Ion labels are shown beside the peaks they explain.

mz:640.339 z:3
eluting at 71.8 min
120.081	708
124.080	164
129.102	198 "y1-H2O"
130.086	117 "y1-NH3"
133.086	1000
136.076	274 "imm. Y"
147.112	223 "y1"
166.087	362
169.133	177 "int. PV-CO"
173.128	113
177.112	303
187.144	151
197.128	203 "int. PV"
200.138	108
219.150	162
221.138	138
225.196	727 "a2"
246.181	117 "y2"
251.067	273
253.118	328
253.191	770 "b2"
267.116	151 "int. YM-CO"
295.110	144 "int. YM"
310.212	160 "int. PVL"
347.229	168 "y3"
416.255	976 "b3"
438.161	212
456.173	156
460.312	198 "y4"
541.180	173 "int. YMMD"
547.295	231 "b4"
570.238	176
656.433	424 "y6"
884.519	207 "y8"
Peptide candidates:
  [+26.0157]-ILYMMDEINNPVLTVK (very likely)
Modifications: an acetaldehyde adduct on the N-terminus
Calculated monoisotopic mass: 1917.9944 Da
Bond coverage: 9 of 15
Neutral mass: 1917.995 Da

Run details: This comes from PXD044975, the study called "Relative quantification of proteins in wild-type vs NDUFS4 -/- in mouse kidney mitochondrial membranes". Sample: Mus musculus. The study examines how loss of complex I subunit NDUFS4, in a mouse model of Leigh syndrome, affects complex I structure, assembly and function. This dataset gives label-free relative quantification of proteins in kidney mitochondrial membranes from wild-type and ndufs4 knockout littermates, with repeated injections of one sample per genotype. The sample: material: kidney mitochondrial membranes; genotype: wild type; health: healthy; time: age 4-5 weeks. Proteins were proteolysed with trypsin. Instrument: Q Exactive HF (fragmentation by HCD).